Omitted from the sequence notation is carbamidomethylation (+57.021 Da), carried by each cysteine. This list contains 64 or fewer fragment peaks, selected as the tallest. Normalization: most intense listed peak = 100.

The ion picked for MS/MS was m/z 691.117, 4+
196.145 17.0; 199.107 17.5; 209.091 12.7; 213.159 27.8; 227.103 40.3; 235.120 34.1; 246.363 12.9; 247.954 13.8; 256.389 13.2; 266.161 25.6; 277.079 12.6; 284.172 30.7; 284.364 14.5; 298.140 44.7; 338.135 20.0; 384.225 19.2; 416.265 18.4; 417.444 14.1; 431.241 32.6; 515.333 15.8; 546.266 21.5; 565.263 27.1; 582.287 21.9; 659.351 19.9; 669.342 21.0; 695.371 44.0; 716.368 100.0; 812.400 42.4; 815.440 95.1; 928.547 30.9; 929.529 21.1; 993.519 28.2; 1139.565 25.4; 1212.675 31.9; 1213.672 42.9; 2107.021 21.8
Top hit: LVDPHLTSFEPEALGNLIVGLDFHK (very likely)
Modifications: none; Elemental formula: C128H197N31O37; Theoretical neutral mass: 2760.4487 Da; Intensity explained: 53%; Cleavages seen: 10 of 24; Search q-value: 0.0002; Protein: Calcium/calmodulin-dependent protein kinase II association-domain domain-containing protein (RRG08_051629, A0AAE1DR97); Residues: 165-189; Species: Elysia crispata; Residues whose order the peaks leave open: L1-V2, D3-T7, S8-E10, P11-L14, G15-I18, H24-K25
Ions assigned: 213.16 (b2), 266.16 (y2-H2O), 284.17 (y2), 298.14 (int(PEA)), 431.24 (y3), 546.27 (y4), 582.29 (int(PEALGN)), 659.35 (y5), 716.37 (y6), 815.44 (y7), 993.52 (y18++), 1139.57 (b10), 1212.68 (y11), 1213.67 (y11 M+1)

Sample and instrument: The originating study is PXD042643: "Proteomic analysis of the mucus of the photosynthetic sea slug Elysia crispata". Sample source (organism): Elysia crispata. Conditions of this sample: material: mucus; time: adult. Protein digestion was performed with trypsin. Fragment spectra were generated by HCD and measured on Q Exactive.